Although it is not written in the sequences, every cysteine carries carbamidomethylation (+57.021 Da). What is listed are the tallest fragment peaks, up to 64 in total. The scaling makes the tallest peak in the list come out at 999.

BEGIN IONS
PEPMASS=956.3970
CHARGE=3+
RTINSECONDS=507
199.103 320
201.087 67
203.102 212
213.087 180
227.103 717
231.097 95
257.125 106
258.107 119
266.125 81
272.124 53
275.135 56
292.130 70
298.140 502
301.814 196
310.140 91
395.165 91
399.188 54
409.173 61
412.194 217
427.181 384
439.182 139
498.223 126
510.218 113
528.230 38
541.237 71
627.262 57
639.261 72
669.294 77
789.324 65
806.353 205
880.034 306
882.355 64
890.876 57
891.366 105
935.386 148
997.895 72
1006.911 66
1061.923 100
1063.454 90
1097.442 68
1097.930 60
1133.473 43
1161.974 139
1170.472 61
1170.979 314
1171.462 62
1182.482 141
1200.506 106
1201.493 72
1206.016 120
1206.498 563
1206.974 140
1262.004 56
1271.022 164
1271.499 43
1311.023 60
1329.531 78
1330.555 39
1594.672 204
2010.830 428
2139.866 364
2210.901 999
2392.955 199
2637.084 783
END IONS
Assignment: ETPEAEAETEGEHQEHQEHQEHQQ
Confidence: firm
Chemical formula: C115H167N37O50
Precursor error: +1.0 ppm
Taxon: Sordaria macrospora
Observed mass: 2866.169 Da
Ion assignments: 201.087: int. EA | 203.102: a2 | 213.087: b2-H2O | 227.103: int. PE | 231.097: b2 | 257.125: y2-H2O | 258.107: y2-NH3 | 266.125: int. HQ | 272.124: int. AEA | 275.135: y2 | 298.140: int. PEA | 310.140: b3-H2O | 395.165: y3-NH3 | 399.188: int. TPEA | 412.194: y3 | 427.181: int. PEAE | 439.182: b4-H2O | 498.223: int. PEAEA | 510.218: b5-H2O | 528.230: b5 | 541.237: y4 | 627.262: int. PEAEAE | 639.261: b6-H2O | 669.294: y5 | 789.324: y6-NH3 | 806.353: y6 | 882.355: y14-NH3²⁺ | 890.876: y14²⁺ | 935.386: y7 | 1061.923: y17-NH3²⁺ | 1063.454: y8 | 1097.442: y18-NH3²⁺ | 1161.974: y19-NH3²⁺ | 1170.472: y19²⁺ | 1200.506: y9 | 1262.004: y21-NH3²⁺ | 1594.672: y12 | 2010.830: y16 | 2139.866: y17 | 2210.901: y18 | 2392.955: y20-H2O | 2637.084: y22

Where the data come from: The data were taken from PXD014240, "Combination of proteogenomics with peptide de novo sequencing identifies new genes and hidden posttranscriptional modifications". Sample species: Sordaria macrospora. Recorded for this sample: strain: R19027 (wild type); genotype: wild type; genome: PRJNA391581; material: mycelium; time: 7 days; medium: BMM liquid medium; method: trypsin digestion, pH 8. Proteolysis was carried out with trypsin.